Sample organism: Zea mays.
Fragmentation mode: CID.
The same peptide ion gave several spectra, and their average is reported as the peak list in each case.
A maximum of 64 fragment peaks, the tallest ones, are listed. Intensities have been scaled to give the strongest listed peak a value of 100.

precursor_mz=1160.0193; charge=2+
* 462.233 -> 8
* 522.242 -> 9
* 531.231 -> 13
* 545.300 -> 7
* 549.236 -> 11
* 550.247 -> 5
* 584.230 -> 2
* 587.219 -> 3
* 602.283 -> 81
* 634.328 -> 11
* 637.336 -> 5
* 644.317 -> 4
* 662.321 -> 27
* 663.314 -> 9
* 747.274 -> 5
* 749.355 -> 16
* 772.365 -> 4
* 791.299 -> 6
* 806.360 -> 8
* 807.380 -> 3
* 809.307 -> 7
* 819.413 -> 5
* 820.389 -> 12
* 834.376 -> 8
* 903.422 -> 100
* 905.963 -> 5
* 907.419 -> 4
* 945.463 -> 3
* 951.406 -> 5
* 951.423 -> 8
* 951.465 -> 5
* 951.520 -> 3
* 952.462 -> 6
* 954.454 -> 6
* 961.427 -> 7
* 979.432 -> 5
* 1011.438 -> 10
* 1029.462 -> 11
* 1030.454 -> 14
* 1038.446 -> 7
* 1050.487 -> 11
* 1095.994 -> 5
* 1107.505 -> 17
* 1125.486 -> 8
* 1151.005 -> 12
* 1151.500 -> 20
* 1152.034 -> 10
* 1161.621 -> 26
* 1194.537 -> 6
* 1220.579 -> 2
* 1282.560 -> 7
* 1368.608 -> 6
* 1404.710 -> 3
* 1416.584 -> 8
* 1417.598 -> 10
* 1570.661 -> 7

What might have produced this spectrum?
GGFTWLSDSSSSGFPGFPASGDR
Conf.: 99%
Other contenders: none close

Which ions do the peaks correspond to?
mz,ion
602.283,y6
806.360,y8 +GF
903.422,y9 +P
1050.487,y10 +F
1107.505,y11 +G
1194.537,y12 +S
1368.608,y14 +SS
1029.462,y20²⁺
549.236,b5
662.321,b6 +L
749.355,b7 +S
951.423,b9 +DS
1038.446,b10 +S
1125.486,b11 +S
1416.584,b14 +SGF
1570.661,b16 +PG
531.231,b5-H2O
644.317,b6-H2O
634.328,a6
1151.005,precursor-H2O²⁺
1151.500,precursor-NH3²⁺
550.247,b5 13C
663.314,b6 13C
1417.598,b14 13C

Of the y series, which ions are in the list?
y6, y8, y9, y10, y11, y12, y14 and y20.

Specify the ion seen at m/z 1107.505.
The annotation at m/z 1107.505 is y11, which stands for the last 11 residues (GFPGFPASGDR), charge 1+.

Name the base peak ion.
The peak at m/z 903.422 belongs to y9, i.e. the last 9 residues (PGFPASGDR), charge 1+.